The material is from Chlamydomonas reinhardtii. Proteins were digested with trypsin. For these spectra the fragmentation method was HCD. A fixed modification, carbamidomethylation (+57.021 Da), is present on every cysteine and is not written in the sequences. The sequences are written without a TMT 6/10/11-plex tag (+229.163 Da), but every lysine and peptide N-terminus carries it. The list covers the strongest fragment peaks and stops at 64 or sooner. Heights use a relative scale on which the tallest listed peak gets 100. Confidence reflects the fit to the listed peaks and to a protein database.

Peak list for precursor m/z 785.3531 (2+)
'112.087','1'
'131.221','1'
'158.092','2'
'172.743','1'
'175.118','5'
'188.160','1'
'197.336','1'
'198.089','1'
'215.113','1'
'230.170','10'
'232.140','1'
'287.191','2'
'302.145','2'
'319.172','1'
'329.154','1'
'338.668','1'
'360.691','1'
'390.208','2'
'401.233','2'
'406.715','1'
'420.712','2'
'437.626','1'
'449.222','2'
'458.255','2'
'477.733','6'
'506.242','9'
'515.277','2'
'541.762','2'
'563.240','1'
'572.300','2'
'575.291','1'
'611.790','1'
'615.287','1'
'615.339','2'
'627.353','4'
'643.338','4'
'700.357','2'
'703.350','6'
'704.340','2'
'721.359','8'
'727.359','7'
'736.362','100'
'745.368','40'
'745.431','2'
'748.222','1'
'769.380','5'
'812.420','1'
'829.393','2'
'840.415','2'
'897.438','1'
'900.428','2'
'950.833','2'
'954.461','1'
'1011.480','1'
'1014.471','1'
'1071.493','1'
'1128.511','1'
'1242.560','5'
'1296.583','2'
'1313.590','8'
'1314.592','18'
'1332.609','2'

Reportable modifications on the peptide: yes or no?
Yes, phosphorylation on S9.

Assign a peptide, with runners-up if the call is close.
{"GGGGGGAGS[+79.9663]AGGGAASGR": "99%"}

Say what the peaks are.
m/z 112.087: imm R-NH3
m/z 158.092: y1-NH3
m/z 175.118: y1
m/z 215.113: y2-NH3
m/z 230.170: tag ion
m/z 232.140: y2
m/z 287.191: b1
m/z 302.145: y3-NH3
m/z 319.172: y3
m/z 390.208: y4
m/z 401.233: b3
m/z 458.255: b4
m/z 515.277: b5
m/z 572.300: b6
m/z 575.291: y7
m/z 615.287: y8-NH3
m/z 615.339: a7
m/z 643.338: b7
m/z 700.357: b8
m/z 703.350: y9
m/z 736.362: prec-H3PO4 2+
m/z 769.380: b9-H3PO4
m/z 829.393: y11-H3PO4
m/z 840.415: b10-H3PO4
m/z 897.438: b11-H3PO4
m/z 900.428: y12-H3PO4
m/z 954.461: b12-H3PO4
m/z 1011.480: b13-H3PO4
m/z 1014.471: y14-H3PO4
m/z 1071.493: y15-H3PO4
m/z 1128.511: y16-H3PO4

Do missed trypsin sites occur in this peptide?
It has none.

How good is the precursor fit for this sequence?
The computed m/z is 785.3521; the error is therefore +1.3 ppm.